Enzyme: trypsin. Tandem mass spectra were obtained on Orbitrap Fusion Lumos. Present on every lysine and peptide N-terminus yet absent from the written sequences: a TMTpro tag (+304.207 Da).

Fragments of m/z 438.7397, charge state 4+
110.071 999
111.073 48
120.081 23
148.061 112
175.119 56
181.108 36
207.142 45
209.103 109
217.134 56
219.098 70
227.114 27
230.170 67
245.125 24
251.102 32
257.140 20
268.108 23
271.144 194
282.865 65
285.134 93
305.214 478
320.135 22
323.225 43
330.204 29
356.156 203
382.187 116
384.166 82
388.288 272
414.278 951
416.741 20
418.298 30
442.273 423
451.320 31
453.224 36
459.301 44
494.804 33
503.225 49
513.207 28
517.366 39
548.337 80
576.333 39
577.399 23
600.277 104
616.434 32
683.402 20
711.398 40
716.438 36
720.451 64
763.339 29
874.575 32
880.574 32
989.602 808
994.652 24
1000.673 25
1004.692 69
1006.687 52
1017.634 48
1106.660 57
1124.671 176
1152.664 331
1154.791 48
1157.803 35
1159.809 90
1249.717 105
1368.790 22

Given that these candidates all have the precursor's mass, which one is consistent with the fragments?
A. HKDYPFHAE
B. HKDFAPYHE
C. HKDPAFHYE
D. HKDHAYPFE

HKDYPFHAE, candidate A. b and y ion matches: 11 for A, 5 for B, 5 for C and 5 for D.

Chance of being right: 99%
Peak labels: 148.061 (y1), 219.098 (y2), 356.156 (y3), 503.225 (y4), 600.277 (y5), 763.339 (y6), 442.273 (b1), 874.575 (b2), 989.602 (b3), 1152.664 (b4), 1249.717 (b5), 414.278 (a1), 1124.671 (a4), 181.108 (int(HA-CO)), 209.103 (int(HA)), 257.140 (int(FH-CO)), 285.134 (int(FH)), 382.187 (int(PFH)), 453.224 (int(PFHA)), 548.337 (int(KD)), 711.398 (int(KDY)), 110.071 (immonium H), 120.081 (immonium F), 305.214 (tag ion), 111.073 (immonium H M+1)